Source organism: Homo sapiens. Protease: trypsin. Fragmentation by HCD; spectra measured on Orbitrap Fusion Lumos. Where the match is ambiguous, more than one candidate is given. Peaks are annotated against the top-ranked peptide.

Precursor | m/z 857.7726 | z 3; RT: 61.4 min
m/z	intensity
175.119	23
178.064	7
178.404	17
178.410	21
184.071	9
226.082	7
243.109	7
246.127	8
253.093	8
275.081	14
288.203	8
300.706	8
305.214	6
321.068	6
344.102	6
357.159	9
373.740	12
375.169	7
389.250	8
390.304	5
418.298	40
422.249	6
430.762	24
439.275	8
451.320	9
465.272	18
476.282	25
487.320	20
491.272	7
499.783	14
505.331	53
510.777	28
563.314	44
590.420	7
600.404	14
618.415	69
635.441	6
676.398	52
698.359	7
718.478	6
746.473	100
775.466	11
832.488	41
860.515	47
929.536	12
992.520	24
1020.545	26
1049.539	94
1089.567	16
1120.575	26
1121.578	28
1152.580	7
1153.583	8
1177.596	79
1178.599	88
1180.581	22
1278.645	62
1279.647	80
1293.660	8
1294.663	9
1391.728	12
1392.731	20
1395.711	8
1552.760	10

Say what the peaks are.
746.473 -> b4; 1049.539 -> y10; 1178.599 -> y12 iso1; 1279.647 -> y13 iso1; 1177.596 -> y12; 618.415 -> b3; 1278.645 -> y13; 505.331 -> b2; 676.398 -> y6; 860.515 -> b5; 563.314 -> y5; 832.488 -> y8; 418.298 -> b1; 1121.578 -> y11 iso1; 1120.575 -> y11; 1020.545 -> b6; 476.282 -> y4; 992.520 -> y9; 175.119 -> y1; 1180.581 -> b7; 1392.731 -> y14 iso1; 487.320 -> b2-H2O; 275.081 -> int(NC(cam)); 600.404 -> b3-H2O; 1391.728 -> y14; 775.466 -> y7; 357.159 -> int(C(cam)LT-H2O); 1294.663 -> b8 iso1; 288.203 -> y2; 389.250 -> y3; 1293.660 -> b8; 1153.583 -> a7 iso1; 590.420 -> a3; 243.109 -> int(QN); 1152.580 -> a7; 375.169 -> int(C(cam)LT); 321.068 -> int(C(cam)C(cam)); 305.214 -> intact tag; 718.478 -> a4; 390.304 -> a1

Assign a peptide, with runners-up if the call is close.
(tmtpro)-LSLQNC(cam)C(cam)LTGAGC(cam)GVLSSTLR, 99%

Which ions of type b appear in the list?
b1, b2, b3, b4, b5, b6, b7 and b8.

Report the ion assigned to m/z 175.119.
Assignment for m/z 175.119: y1, i.e. the last residue (R), charge 1+.

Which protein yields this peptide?
Ribonuclease inhibitor (RNH1, P13489), residues 90 to 110.